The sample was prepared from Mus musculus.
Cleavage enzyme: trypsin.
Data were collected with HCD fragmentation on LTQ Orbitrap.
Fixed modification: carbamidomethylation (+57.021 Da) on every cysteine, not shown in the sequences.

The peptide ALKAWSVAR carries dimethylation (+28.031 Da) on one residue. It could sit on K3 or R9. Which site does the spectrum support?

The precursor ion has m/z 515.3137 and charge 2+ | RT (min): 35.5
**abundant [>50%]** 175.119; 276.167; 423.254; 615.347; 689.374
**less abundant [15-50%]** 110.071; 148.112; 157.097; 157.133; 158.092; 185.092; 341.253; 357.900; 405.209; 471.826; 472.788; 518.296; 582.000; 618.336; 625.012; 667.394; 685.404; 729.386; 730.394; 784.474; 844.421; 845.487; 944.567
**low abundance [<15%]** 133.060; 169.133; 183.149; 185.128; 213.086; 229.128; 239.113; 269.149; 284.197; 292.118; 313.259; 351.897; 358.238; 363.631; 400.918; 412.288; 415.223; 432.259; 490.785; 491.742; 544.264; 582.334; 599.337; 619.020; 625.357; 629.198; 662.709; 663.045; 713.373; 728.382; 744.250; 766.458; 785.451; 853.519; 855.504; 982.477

Looking at y1 at 175.119, y5 at 618.336 and y6 at 689.374, the match is with K3, not with R9. The modification sits at K3, so the peptide is ALK[Dimethyl]AWSVAR.

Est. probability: 90%
Labelled peaks: 157.133 = a2; 158.092 = y1-NH3; 175.119 = y1; 185.128 = b2; 229.128 = y2-NH3; 313.259 = a3; 341.253 = b3; 412.288 = b4; 415.223 = y4-NH3; 423.254 = y7++; 432.259 = y4; 618.336 = y5; 667.394 = b6-H2O; 685.404 = b6; 689.374 = y6; 766.458 = b7-H2O; 784.474 = b7; 845.487 = y7; 855.504 = b8